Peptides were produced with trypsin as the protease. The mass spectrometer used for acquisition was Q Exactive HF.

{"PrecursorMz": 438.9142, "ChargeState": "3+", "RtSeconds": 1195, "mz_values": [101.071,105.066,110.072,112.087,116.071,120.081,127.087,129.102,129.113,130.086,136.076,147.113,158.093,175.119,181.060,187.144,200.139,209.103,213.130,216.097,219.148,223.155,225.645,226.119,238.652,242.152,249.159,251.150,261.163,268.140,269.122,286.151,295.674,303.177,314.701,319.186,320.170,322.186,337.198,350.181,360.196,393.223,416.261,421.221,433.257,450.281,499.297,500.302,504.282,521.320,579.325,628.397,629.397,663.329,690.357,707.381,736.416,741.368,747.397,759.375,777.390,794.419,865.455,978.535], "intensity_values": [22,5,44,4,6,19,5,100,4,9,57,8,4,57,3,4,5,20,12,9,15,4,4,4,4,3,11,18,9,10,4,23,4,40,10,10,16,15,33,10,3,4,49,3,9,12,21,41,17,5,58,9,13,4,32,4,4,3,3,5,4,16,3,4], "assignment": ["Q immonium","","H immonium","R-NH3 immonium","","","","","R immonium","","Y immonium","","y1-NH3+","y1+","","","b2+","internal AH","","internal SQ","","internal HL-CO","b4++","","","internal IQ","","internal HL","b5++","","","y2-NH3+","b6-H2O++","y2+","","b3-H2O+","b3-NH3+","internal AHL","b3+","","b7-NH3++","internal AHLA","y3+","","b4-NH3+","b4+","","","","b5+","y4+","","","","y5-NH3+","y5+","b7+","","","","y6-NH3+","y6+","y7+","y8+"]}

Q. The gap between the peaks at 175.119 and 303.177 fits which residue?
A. Gap of 128.058 observed, consistent with residue mass 128.059 for glutamine (Q).

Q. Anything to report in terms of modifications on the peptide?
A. No, none.

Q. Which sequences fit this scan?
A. KAHLASQYIQR (very high)

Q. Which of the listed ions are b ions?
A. b2, b3, b4, b5 and b7.

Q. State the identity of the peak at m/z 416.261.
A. m/z 416.261 represents y3+, namely the last 3 residues (IQR), charge 1+.

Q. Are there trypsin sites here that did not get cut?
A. 1, namely after K1.

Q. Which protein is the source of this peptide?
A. RRM domain-containing protein (DPMN_183031, A0A9D4I554), residues 68 to 78; number of other genes with the same peptide: 1.